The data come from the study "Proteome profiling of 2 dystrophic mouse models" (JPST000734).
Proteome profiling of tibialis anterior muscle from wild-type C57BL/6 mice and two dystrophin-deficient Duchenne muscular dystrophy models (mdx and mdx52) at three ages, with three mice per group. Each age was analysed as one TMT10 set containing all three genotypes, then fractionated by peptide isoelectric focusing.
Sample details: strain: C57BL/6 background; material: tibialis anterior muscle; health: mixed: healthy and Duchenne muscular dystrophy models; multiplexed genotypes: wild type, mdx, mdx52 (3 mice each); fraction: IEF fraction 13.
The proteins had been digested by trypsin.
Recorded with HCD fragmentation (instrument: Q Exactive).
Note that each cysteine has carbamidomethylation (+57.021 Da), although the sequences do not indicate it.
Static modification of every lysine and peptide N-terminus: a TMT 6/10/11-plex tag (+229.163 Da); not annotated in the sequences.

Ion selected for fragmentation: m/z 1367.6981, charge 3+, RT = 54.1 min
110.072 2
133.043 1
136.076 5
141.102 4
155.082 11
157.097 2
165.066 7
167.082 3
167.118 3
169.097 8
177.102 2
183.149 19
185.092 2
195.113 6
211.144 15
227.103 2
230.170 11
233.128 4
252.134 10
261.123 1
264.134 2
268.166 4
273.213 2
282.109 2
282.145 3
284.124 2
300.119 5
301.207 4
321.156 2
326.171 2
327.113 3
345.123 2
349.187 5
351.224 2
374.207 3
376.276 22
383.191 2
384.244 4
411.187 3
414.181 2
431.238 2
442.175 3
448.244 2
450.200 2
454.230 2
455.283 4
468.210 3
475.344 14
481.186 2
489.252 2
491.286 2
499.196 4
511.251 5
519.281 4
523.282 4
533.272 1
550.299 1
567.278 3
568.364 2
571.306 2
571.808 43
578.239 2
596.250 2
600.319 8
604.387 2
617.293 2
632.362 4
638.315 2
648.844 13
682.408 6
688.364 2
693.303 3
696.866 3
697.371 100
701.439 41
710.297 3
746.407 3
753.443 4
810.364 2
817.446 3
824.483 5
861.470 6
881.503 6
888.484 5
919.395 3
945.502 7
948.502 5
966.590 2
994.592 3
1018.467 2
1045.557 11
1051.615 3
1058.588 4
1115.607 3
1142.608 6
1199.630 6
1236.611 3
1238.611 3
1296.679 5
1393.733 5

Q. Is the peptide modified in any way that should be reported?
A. Yes, the peptide is modified: oxidation on M2.

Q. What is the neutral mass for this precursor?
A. 4100.072 Da, found by subtracting 1.00728 from the m/z and multiplying the difference by 3.

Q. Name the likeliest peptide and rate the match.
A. AM[+15.9949]AINAAGIGPPSEPSDPAVAGDPIYPPGPPSCPEVK
Posterior probability: 99%

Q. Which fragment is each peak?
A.
* 697.371 = y11(2+)
* 571.808 = y8(2+)
* 701.439 = y4
* 376.276 = y1
* 183.149 = PI-CO internal
* 211.144 = PI internal
* 475.344 = y2
* 648.844 = y10(2+)
* 155.082 = GP internal
* 1045.557 = y7
* 230.170 = cleaved tag
* 252.134 = GPP internal
* 169.097 = PA internal
* 600.319 = y9(2+)
* 945.502 = b8
* 195.113 = PP internal
* 1142.608 = y8
* 1199.630 = y9
* 861.470 = y5
* 881.503 = b8-CH4SO
* 682.408 = b5-CH4SO
* 1393.733 = y11
* 349.187 = PPGP internal
* 948.502 = y6
* 300.119 = PSD internal
* 136.076 = imm Y
* 824.483 = b7-CH4SO
* 1296.679 = y10
* 511.251 = PAVAGD internal
* 888.484 = b7
* 523.282 = y7(2+)
* 455.283 = b3-CH4SO
* 268.166 = IGP internal
* 1058.588 = b9
* 384.244 = b2-CH4SO
* 301.207 = b1
* 519.281 = b3
* 753.443 = b6-CH4SO
* 233.128 = YP-CO internal
* 141.102 = PA-CO internal
* 632.362 = b4
* 468.210 = PSDPA internal
* 374.207 = PIY internal
* 282.145 = PPS internal
* 167.118 = PP-CO internal
* 746.407 = b5
* 327.113 = PSC-H2O internal
* 994.592 = b9-CH4SO
* 1115.607 = b10
* 411.187 = PPSE internal
* 817.446 = b6
* 1051.615 = b10-CH4SO
* 442.175 = PPSC internal
* 567.278 = PSDPAV internal
* 167.082 = PS-H2O internal
* 604.387 = y3
* 688.364 = y11-H2O(2+)
* 185.092 = PS internal
* 448.244 = b2
* 568.364 = b4-CH4SO
* 383.191 = DPAV internal
* 264.134 = PPS-H2O internal
* 227.103 = EP internal
* 282.109 = PSD-H2O internal
* 273.213 = a1
* 284.124 = DPA internal
* 345.123 = PSC internal
* 157.097 = PS-CO internal
* 351.224 = y4(2+)
* 596.250 = PGPPSC internal
* 431.238 = y5(2+)
* 326.171 = DPI internal
* 491.286 = a3
* 133.043 = imm C(cam)
* 261.123 = YP internal
* 533.272 = PPGPPS internal